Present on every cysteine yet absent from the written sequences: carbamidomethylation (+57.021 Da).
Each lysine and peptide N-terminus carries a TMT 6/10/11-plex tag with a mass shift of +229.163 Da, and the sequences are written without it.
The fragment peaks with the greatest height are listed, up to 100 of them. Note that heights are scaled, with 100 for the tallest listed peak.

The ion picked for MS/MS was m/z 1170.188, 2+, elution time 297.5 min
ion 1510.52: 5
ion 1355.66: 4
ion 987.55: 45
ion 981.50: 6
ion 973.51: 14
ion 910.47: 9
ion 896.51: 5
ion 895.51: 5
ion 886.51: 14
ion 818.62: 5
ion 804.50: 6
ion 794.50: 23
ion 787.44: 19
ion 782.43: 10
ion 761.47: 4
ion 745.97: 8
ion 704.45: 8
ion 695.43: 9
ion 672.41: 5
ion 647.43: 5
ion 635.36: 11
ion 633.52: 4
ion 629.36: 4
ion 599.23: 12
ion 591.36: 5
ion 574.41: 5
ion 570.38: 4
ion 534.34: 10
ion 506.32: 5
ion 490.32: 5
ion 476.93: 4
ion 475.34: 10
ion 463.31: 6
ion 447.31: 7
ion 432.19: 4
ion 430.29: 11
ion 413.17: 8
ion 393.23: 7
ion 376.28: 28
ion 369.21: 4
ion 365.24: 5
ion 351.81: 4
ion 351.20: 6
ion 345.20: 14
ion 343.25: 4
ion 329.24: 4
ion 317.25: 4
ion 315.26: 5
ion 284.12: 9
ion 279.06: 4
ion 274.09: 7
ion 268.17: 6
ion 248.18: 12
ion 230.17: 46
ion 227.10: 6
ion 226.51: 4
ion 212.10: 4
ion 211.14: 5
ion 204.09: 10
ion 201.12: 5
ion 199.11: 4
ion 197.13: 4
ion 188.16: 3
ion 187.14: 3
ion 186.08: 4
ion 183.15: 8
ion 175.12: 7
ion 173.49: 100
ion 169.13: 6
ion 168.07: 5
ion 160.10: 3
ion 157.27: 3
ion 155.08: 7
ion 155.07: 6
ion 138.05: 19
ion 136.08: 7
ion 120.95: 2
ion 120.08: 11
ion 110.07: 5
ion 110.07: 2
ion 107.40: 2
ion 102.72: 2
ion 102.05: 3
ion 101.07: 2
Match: YLEFISEAIIQVLQSK
Certainty: firm
Mods: only the fixed ones
Molecular formula: C104[13C]8H181N21[15N]2O30
Matched intensity: 23%
Bond coverage: 9 of 15
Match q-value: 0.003
Observed mass: 2338.361 Da
Order not shown by the fragments: S6-V12
Fragment matches:
y1 376.28
y2 463.31
y3 591.36
y4 704.45
b1 393.23
b2 506.32
b3 635.36
b4 782.43
b5 895.51
y8-H2O++ 570.38
a1 365.24
immonium Q 101.07
immonium E 102.05
immonium F 120.08
immonium Y 136.08
cleaved tag 230.17
b5 isotope 896.51

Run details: The material is from Sus scrofa domesticus. Recorded for this sample: strain: Large White; material: myocardial tissue. The digestion used trypsin. Instrument: Orbitrap Fusion, HCD.